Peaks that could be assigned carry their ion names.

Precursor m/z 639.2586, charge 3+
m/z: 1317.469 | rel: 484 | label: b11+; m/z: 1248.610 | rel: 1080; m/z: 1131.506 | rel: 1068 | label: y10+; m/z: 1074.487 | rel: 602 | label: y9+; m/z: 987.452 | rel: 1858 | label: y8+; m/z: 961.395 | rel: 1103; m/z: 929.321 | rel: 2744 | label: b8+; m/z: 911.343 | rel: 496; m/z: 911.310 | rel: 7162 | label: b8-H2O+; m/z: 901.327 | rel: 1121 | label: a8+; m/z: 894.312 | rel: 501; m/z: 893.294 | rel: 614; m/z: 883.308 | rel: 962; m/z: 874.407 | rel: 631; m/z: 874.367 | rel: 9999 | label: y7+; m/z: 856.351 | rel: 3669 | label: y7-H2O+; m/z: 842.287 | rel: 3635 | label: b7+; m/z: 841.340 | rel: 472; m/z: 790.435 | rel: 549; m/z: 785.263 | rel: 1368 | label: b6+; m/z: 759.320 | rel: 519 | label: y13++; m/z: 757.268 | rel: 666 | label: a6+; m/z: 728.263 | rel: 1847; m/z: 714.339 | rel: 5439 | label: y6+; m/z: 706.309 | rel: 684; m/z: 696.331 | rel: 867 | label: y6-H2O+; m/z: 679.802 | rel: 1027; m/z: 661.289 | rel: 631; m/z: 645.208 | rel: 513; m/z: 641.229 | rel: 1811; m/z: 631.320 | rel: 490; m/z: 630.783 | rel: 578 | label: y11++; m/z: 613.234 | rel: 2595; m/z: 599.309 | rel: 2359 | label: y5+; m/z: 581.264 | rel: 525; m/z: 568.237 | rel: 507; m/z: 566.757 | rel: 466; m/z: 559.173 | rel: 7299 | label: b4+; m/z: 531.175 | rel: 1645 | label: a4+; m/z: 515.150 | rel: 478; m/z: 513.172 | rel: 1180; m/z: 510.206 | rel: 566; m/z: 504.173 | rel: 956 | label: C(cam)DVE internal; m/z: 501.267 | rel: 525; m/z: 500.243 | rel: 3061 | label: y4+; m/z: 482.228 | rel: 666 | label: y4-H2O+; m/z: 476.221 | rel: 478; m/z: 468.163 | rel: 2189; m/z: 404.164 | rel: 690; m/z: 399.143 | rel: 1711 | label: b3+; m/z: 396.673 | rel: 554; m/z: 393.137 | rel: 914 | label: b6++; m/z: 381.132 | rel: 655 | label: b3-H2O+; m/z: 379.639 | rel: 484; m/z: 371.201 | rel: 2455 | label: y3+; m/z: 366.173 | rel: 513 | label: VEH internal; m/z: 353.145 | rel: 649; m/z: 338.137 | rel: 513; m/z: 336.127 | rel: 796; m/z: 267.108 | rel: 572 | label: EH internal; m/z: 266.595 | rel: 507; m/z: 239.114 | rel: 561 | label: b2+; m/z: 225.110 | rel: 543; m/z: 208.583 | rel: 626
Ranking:
1) THC(cam)C(cam)PEGSIC(cam)DVEHSK	firm, 99%
PTMs: carbamidomethylation on C3, carbamidomethylation on C4 and carbamidomethylation on C10 | Elemental formula: C75H118N24O29S3 | Share of listed intensity explained: 70% | Backbone bonds with an ion: 12 of 15 | Precursor neutral mass: 1914.754 Da

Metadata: enzyme=trypsin. Recorded on timsTOF Pro.